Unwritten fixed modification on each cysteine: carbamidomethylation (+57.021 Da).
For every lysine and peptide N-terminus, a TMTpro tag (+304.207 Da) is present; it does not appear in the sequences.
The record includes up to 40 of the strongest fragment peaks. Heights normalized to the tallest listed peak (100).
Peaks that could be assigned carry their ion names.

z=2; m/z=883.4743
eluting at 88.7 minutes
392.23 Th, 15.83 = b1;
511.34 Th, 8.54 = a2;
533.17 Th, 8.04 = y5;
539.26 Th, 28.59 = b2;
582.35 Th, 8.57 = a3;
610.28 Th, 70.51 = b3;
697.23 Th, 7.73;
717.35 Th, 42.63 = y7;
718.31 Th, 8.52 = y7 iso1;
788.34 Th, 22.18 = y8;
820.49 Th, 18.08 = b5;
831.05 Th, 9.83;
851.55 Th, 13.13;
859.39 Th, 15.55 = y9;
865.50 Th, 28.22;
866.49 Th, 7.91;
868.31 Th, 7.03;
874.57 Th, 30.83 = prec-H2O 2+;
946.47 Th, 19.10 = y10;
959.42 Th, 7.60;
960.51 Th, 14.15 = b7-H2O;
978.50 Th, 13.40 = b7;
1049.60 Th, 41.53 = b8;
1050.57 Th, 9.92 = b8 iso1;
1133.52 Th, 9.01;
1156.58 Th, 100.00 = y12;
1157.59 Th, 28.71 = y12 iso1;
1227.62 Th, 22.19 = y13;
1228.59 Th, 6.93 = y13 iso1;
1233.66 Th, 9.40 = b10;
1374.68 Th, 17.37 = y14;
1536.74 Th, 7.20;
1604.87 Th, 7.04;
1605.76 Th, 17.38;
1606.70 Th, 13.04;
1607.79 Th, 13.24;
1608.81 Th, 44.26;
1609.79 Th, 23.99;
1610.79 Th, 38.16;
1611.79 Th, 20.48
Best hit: SFAPLSAAPSPSSSR
Confidence: secure
Chemical formula: C71[13C]7H125N19[15N]2O25 | Calculated monoisotopic mass: 1764.9331 Da | Bond coverage: 8 of 14 | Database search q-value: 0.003 | Species: Homo sapiens | Order taken from the database: P4-L5, P9-S10, P11-R15

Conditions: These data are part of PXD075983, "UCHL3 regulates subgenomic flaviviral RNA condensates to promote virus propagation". The sample comes from Homo sapiens. Experimental condition: strain: HEK293; material: streptavidin pulldown of cell lysate; extract: biotinylated proteins (BASU proximity labelling, streptavidin enrichment); mixed conditions: ZIKV sfRNA-BoxB or control RNA motif, Zika virus or mock infection. Peptides were generated by digestion with trypsin. Measured on Q Exactive HF (CID). Fragment masses are of low resolution, good to about 0.5 m/z.